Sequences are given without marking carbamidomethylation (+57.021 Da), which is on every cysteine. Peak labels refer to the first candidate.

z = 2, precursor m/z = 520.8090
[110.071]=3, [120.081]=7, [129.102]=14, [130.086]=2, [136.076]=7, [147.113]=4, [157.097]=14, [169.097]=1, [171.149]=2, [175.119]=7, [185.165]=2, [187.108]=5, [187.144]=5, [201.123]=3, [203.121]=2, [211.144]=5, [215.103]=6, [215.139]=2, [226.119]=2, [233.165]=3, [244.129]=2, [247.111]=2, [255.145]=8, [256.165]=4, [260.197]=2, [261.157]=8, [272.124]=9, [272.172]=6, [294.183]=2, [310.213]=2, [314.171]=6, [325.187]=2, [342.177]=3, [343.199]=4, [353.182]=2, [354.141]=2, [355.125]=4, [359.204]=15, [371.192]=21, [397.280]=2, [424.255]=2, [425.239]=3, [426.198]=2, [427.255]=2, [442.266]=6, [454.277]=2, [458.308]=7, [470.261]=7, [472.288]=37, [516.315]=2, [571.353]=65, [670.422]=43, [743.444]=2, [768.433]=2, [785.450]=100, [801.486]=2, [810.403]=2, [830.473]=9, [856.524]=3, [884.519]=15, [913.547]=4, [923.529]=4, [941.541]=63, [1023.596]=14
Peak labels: 175.119: y1 +R | 272.172: y2 +P | 359.204: y3 +S | 472.288: y4 +L | 571.353: y5 +V | 670.422: y6 +V | 785.450: y7 +D | 884.519: y8 +V | 941.541: y9 +G | 157.097: b2 +VG | 256.165: b3 +V | 371.192: b4 +D | 470.261: b5 +V | 255.145: y2-17 | 342.177: y3-17 | 454.277: y4-18 | 923.529: y9-18 | 353.182: b4-18 | 129.102: a2 | 343.199: a4 | 442.266: a5 | 187.108: internal VD-28 | 201.123: internal LS | 215.103: internal VD | 272.124: internal GVD | 314.171: internal VDV | 427.255: internal DVVL
Ranked matches:
1. VGVDVVLSPR	99%
Intensity explained: 79%
Observed mass: 1039.603 Da
Order not fixed by the main ion series: none

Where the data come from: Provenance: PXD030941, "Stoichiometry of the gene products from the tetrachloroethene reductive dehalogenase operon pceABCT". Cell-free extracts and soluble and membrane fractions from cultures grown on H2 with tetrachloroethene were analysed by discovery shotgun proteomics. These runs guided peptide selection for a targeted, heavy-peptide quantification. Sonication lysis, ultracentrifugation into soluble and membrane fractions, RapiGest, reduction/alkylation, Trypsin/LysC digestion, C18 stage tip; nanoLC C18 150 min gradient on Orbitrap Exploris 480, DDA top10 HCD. Peptides were produced with trypsin as the protease. The instrument used was Orbitrap Exploris 480.